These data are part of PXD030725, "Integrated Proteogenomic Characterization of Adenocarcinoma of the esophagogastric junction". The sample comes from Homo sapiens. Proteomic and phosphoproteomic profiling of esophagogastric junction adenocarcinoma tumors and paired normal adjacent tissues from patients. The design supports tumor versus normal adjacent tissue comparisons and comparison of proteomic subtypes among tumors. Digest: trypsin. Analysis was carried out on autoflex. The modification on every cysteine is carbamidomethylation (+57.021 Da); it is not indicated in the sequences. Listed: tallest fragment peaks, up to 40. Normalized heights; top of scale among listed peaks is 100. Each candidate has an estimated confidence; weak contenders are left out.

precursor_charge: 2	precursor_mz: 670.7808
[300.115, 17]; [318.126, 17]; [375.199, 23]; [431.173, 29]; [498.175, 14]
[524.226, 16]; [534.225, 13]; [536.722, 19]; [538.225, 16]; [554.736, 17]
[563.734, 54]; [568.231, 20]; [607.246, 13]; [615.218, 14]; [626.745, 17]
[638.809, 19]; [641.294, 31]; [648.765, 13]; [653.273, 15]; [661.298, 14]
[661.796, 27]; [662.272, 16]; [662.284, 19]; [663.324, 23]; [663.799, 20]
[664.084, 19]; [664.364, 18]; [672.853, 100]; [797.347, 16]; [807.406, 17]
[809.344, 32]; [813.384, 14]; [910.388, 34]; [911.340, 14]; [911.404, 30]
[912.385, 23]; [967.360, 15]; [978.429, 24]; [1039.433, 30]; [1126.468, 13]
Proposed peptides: {"VDSETHCHAER": "99%"}
Matched intensity: 33% | Source protein: DNA dC->dU-editing enzyme APOBEC-3C (APOBEC3C, Q9NRW3) | Protein's organism: Homo sapiens | Termini: one end was not made by the enzyme | Order taken from the database: V1-D2, H6-H8, A9-R11
Peak labels:
ion	m/z
y3	375.199
y6	809.344
y7	910.388
y8	1039.433
y9	1126.468
y9++	563.734
b4	431.173
y9-H2O++	554.736
parent-NH3++	662.272
internal-SET-H2O	300.115
internal-SET	318.126
internal-CHAE	498.175